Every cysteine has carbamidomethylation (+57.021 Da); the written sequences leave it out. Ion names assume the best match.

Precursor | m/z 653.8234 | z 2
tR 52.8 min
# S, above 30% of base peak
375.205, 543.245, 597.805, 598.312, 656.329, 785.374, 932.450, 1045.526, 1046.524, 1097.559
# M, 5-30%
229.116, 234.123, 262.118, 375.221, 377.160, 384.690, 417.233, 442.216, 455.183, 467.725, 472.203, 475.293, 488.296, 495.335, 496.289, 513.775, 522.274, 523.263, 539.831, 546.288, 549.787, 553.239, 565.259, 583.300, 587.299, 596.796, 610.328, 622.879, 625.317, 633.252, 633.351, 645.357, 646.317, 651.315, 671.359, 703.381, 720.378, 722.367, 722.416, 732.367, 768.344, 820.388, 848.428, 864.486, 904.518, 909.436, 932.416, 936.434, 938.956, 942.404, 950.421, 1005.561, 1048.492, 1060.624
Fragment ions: -
Possible sequences: no peptide assigned
Observed mass: 1305.632 Da

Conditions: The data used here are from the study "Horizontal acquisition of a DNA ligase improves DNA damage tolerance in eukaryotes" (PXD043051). Sample organism: Adineta vaga. The sample: material: whole animal soluble protein extract. The peptides come from proteins digested with trypsin. Instrument for these spectra: timsTOF Pro.